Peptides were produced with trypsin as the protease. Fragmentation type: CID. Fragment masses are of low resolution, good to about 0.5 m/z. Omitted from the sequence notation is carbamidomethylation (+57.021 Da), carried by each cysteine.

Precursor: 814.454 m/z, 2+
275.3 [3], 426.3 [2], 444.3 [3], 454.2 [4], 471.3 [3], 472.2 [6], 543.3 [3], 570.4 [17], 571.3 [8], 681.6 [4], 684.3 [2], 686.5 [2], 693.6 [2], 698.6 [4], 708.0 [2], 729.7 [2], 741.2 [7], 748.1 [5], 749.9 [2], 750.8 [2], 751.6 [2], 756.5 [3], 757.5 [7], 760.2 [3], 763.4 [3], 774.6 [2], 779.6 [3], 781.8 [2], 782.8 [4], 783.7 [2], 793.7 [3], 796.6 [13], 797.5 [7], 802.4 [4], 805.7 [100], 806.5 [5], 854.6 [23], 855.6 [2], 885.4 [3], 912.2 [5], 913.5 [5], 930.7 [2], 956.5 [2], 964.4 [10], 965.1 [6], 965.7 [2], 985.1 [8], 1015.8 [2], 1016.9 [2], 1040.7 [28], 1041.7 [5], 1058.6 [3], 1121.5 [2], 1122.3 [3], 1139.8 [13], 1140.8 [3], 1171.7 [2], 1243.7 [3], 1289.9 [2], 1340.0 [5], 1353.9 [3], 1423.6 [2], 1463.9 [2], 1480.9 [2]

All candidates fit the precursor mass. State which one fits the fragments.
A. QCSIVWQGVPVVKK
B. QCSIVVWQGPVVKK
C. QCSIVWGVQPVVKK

C, that is, QCSIVWGVQPVVKK. b and y ions matched in the spectrum: 11 for A, 10 for B and 14 for C.

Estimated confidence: 0.99
Peak identities: 275.3: y2 | 471.3: b4-18 | 472.2: b4-17 | 570.4: y5 | 681.6: y6-17 | 698.6: y6 | 756.5: b6-18 | 757.5: b6-17 | 779.6: y7-18 | 805.7: prec-18^2+ | 854.6: y8 | 855.6: y8 isotope | 913.5: b8-17 | 1040.7: y9 | 1041.7: y9 isotope | 1058.6: b9 | 1139.8: y10 | 1140.8: y10 isotope | 1340.0: y12 | 1353.9: b12 | 1463.9: b13-18